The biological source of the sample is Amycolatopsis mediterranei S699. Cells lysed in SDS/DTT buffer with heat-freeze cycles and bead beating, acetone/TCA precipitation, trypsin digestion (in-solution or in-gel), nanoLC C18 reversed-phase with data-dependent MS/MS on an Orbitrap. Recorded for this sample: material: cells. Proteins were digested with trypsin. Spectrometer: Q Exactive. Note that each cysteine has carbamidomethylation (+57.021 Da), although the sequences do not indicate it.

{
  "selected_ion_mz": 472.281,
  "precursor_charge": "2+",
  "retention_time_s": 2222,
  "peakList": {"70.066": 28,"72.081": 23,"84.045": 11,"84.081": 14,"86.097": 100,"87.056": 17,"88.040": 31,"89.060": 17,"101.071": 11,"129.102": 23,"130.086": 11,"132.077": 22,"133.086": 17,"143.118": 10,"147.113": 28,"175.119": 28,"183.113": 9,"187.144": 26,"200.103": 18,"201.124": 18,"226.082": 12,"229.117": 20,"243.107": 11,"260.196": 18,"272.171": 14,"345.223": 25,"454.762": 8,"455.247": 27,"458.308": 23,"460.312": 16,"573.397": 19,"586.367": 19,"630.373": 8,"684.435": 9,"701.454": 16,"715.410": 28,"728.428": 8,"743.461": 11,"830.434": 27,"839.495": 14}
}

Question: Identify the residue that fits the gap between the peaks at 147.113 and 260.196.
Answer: The spacing of 113.083 matches leucine or isoleucine (L/I), whose residue mass is 113.084.

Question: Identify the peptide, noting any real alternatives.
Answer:
* NQQLTVIK: 99%

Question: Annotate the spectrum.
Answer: 147.11: y1, 260.20: y2, 460.31: y4, 573.40: y5, 701.45: y6, 243.11: b2, 129.10: y1-H2O, 130.09: y1-NH3, 226.08: b2-NH3, 87.06: a1, 72.08: imm(V), 84.05: imm(Q-NH3), 84.08: imm(K-NH3), 86.10: imm(L/I), 101.07: imm(Q)
Apparently also in the isolation window: LDEQIAVR (2+), giving 175.12: y1, 229.12: b2, 345.22: y3, 458.31: y4, 586.37: y5, 715.41: y6, 830.43: y7